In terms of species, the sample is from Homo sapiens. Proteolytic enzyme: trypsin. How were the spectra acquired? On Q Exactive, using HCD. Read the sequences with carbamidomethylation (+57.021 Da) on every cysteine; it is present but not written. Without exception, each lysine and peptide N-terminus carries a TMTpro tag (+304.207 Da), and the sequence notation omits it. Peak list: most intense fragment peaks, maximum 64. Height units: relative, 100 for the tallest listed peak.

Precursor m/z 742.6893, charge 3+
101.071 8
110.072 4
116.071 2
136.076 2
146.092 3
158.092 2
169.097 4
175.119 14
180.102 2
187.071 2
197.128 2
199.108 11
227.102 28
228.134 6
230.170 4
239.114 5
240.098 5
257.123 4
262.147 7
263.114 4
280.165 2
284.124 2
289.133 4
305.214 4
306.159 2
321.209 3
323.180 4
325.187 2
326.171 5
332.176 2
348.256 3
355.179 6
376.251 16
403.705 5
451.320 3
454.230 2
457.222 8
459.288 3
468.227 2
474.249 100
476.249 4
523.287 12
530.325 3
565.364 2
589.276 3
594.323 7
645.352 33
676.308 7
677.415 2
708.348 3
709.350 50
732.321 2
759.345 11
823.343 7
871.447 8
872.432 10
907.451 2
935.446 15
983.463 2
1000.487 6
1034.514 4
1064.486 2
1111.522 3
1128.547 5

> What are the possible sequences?
AM[+15.9949]ADPEVQQIM[+15.9949]SDPAMR
ID confidence: 0.99

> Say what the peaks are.
Imm-Q at 101.071; y1-17 at 158.092; internal PA at 169.097; y1 at 175.119; internal AD at 187.071; internal PE-28 at 199.108; internal PE at 227.102; internal VQ at 228.134; internal QQ at 257.123; internal ADP at 284.124; y2-17 at 289.133; whole tag at 305.214; y2 at 306.159; internal PEV at 326.171; a1 at 348.256; b1 at 376.251; internal PEVQ at 454.230; y4-17 at 457.222; b2-64 at 459.288; y4 at 474.249; b2 at 523.287; b3-64 at 530.325; y5 at 589.276; b3 at 594.323; b4-64 at 645.352; y6 at 676.308; b4 at 709.350; y7-64 at 759.345; y7 at 823.343; b6-64 at 871.447; y8-64 at 872.432; a6 at 907.451; b6 at 935.446; y9-64 at 1000.487; b7 at 1034.514; y9 at 1064.486; y10-64 at 1128.547

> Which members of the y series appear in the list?
y1, y2, y4, y5, y6, y7 and y9.

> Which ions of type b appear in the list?
b1, b2, b3, b4, b6 and b7.

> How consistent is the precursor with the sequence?
Compared with the calculated m/z (742.6890), the error amounts to +0.4 ppm.

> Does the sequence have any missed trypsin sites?
None were missed.